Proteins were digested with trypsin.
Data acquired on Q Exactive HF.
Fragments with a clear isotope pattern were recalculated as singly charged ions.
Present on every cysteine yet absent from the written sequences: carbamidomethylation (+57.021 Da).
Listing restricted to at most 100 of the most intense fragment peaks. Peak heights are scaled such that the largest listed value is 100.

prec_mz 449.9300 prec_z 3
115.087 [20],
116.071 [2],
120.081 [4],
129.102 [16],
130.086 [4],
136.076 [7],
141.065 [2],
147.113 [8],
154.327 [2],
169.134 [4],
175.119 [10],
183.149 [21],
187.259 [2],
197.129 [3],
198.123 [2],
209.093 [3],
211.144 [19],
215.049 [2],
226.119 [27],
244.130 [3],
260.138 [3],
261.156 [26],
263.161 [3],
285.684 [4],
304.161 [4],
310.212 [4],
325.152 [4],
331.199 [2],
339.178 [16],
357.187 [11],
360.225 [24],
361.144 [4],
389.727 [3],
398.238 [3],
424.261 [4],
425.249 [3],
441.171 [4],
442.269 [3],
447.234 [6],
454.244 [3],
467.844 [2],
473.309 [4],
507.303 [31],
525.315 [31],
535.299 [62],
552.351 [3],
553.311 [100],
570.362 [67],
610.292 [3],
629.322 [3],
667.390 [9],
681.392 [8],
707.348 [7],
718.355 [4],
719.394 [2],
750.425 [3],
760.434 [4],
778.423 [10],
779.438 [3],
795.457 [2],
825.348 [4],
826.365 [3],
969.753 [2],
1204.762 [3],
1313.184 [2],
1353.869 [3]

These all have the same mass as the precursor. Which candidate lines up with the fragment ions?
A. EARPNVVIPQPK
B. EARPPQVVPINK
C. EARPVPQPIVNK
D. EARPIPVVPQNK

Choice C (EARPVPQPIVNK). b and y ions that find a matching peak: 3 for A, 7 for B, 11 for C and 4 for D.

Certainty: very strong
Annotated peaks: y1 = 147.113, y2 = 261.156, y3 = 360.225, y4 = 473.309, y5 = 570.362, y5^2+ = 285.684, y7^2+ = 398.238, b3 = 357.187, b4 = 454.244, b5 = 553.311, b7 = 778.423, y1-H2O = 129.102, y1-NH3 = 130.086, y2-NH3 = 244.130, y6-NH3 = 681.392, y7-NH3^2+ = 389.727, b3-H2O = 339.178, b5-H2O = 535.299, a5 = 525.315, a7 = 750.425, internal PV-CO = 169.134, internal PI-CO = 183.149, internal PV = 197.129, internal PQ-CO = 198.123, internal PI = 211.144, internal PQ = 226.119, internal PIV = 310.212